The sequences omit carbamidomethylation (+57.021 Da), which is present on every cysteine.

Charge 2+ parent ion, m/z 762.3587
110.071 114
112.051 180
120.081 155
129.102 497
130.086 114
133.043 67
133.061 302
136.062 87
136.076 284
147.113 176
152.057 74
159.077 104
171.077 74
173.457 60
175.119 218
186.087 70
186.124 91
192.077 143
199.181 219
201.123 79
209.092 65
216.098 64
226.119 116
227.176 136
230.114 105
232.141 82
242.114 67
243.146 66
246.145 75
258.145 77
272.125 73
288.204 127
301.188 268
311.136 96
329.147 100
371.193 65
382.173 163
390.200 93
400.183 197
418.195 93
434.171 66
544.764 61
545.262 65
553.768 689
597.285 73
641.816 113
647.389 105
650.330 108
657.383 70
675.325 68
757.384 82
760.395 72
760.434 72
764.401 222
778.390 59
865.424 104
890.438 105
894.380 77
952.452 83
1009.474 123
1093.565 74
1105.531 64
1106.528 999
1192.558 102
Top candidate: STTGAPGSSQGSMSIR
Assignment confidence: almost certain, 99%
Next best: none in contention
Modified residues: none
Molecular formula: C59H102N20O25S
Cleavages seen: 8 of 15
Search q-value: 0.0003
Measured neutral mass: 1522.703 Da
Identified fragments: 171.077 (b2-H2O), 175.119 (y1), 226.119 (int. GAP), 230.114 (int. TGA), 242.114 (int. PGS), 272.125 (b3-H2O), 288.204 (y2), 329.147 (b4-H2O), 390.200 (a5), 400.183 (b5-H2O), 418.195 (b5), 544.764 (y11-H2O²⁺), 545.262 (y11-H2O²⁺ M+1), 553.768 (y11²⁺), 650.330 (y6), 778.390 (y7), 865.424 (y8), 952.452 (y9), 1009.474 (y10), 1106.528 (y11)

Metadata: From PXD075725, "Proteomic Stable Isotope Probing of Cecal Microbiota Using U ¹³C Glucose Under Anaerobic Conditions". The sample: organism: mouse cecal microbiota; treatment: 100% U-13C glucose labelling; medium: deoxygenated M9 medium with 0.3 g/L sodium thioglycolate; setting: anaerobic incubation. Protease for the digest: trypsin. MS2 spectra: HCD, acquired on Orbitrap Fusion Lumos.